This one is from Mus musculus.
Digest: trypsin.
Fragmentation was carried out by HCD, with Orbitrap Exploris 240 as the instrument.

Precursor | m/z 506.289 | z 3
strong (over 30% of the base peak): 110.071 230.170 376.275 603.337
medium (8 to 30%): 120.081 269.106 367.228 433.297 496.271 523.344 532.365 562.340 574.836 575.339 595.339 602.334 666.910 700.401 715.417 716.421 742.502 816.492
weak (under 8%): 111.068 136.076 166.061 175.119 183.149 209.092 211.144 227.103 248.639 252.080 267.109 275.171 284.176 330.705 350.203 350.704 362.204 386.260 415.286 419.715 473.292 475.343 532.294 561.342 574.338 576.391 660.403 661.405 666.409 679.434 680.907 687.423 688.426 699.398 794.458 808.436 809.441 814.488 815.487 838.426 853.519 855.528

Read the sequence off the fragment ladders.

Precursor m/z 506.289 at 3+ works out to 1515.845 Da neutral mass.

y ladder, read from the C-terminal end, beginning with water plus a proton (19.018):
y1 376.275: +357.257 = K(+229.16)
y2 475.343: +99.068 = V
y3 532.365: +57.022 = G
y4 679.434: +147.069 = F
y5 794.458: +115.024 = D
What remains between the final y ion and the whole peptide (MH+)? 722.39 = a gap of unknown composition

b ladder from the N-terminus, baseline proton = 1.007:
b1 367.228: +366.221 = H with the terminal +229.16
b2 496.271: +129.043 = E
b3 595.339: +99.068 = V
b5 838.426: +243.087 = a mass that would fit D + Q, or E + N, or G + W

Given the precursor mass, the b ion at 595.339 and the y ion at 794.458 break bonds that are 128.06 apart: Q

The peptide [TMT6plex]-HEVQDFGVK[TMT6plex] is the match, with a theoretical mass of 1515.845 Da.

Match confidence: confident, 99%
Labelled peaks:
ion	m/z
imm(H)	110.071
imm(F)	120.081
whole tag	230.170
b(2)^2	248.639
b(4)^2	362.204
b(1)	367.228
y(1)	376.275
b(5)^2	419.715
y(2)	475.343
b(2)	496.271
y(3)	532.365
b(3)	595.339
y(4)	679.434
y(5)	794.458
b(5)	838.426
Looks chimeric with: [TMT6plex]-GVSEIVHEGK[TMT6plex] (3+, m/z 504.96): b(2) 386.260, y(2) 433.297, b(3) 473.292, y(3) 562.340, b(4) 602.334, y(4) 699.398, b(5) 715.417, b(6) 814.488